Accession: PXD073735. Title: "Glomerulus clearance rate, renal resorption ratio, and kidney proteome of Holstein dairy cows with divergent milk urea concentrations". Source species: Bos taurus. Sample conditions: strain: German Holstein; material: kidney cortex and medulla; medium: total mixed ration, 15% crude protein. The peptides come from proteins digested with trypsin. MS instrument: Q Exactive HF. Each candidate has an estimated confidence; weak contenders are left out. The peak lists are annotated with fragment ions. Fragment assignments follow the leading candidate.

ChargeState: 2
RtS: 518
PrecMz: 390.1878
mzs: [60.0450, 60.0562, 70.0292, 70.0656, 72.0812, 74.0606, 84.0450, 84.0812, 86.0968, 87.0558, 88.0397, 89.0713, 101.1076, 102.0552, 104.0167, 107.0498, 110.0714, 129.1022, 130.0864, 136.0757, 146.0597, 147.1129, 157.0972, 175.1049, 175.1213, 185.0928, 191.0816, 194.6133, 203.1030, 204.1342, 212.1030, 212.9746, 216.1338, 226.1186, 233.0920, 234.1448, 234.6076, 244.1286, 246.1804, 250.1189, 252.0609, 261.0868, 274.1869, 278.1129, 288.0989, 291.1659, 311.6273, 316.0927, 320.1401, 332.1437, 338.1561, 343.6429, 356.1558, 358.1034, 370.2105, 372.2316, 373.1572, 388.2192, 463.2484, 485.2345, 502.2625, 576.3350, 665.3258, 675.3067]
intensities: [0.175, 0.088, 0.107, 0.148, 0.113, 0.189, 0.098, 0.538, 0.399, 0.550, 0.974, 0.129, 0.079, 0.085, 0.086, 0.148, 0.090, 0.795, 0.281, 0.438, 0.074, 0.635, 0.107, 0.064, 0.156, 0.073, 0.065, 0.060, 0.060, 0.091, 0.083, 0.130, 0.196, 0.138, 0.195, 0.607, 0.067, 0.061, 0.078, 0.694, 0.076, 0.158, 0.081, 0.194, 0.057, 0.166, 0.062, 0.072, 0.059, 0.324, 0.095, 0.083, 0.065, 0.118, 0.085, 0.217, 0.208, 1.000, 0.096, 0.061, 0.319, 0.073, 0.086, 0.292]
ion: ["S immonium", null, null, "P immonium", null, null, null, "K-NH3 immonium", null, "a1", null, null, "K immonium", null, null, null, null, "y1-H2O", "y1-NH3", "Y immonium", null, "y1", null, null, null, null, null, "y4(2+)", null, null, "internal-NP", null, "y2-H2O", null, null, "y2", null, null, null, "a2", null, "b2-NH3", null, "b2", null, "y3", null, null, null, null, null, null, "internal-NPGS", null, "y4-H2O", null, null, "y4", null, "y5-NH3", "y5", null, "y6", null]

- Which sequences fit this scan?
  NYNPGSK - 99%

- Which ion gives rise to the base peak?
  Ion y4 is the peak at m/z 388.2192: the last 4 residues (PGSK), charge 1+.